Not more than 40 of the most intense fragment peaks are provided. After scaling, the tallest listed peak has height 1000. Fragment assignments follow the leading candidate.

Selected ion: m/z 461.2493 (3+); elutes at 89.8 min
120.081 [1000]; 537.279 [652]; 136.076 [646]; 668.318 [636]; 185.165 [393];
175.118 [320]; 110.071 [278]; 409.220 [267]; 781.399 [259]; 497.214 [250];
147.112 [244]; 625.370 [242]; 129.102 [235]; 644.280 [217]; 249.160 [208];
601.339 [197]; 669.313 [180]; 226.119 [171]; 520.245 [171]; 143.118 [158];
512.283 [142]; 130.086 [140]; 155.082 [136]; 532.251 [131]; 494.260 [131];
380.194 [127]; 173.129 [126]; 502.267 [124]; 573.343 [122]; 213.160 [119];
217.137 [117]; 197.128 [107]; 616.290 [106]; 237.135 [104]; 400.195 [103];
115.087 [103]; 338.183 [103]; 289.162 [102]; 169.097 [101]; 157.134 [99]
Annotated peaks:
| m/z | ion |
|---|---|
| 175.118 | y1 +R |
| 338.183 | y2 +Y |
| 409.220 | y3 +A |
| 537.279 | y4 +Q |
| 668.318 | y5 +M |
| 781.399 | y6 +L |
| 502.267 | b5 |
| 601.339 | b6 +V |
| 249.160 | a2 |
| 573.343 | a6 |
| 226.119 | internal-GPA |
| 136.076 | Y immonium |
Candidate: YLGPAVLMQAYR
Posterior probability: 0.99
Modified residues: none; Theoretical neutral mass: 1380.7224 Da; Error: +2.7 ppm; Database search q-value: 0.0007

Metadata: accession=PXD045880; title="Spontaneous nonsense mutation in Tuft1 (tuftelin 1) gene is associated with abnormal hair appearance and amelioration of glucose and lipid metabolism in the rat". In terms of species, the sample is from Rattus norvegicus. The sample: strain: BXH6 recombinant inbred; material: liver; genotype: Tuft1 nonsense mutant. Cleaved with trypsin. Setup: Orbitrap Exploris 480, HCD.